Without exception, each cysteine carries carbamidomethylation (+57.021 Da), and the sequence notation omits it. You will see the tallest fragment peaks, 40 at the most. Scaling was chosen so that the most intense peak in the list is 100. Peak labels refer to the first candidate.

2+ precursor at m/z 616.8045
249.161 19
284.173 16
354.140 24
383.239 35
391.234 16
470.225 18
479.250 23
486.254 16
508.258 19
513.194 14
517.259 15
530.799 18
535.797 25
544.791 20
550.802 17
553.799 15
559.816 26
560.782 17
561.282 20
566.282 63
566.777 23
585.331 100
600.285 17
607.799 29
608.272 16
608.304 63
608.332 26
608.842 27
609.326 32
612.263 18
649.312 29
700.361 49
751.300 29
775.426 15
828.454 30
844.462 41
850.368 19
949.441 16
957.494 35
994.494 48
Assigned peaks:
284.173 y2+ +HK
383.239 y3+ +V
994.494 y8+
566.282 y9++ +H
354.140 b3+ +THD
751.300 b6+ +SFY
850.368 b7+ +V
949.441 b8+ +V
775.426 y6-NH3+
607.799 p-H2O++
513.194 internal-DSFY
Candidate sequences:
- THDSFYVVHK: 99%
PTMs: none
Molecular formula: C57H81N15O16
Backbone bonds with an ion: 6 of 9
Observed mass: 1231.594 Da

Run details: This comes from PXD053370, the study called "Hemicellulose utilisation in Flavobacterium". This one is from Flavobacterium sp. F52. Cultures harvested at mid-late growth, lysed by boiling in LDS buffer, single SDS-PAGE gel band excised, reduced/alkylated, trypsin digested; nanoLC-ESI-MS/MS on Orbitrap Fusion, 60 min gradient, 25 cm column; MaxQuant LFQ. The sample: material: whole cells; medium: minimal A medium with glucose. Proteolysis was carried out with trypsin. Measured on Orbitrap Fusion.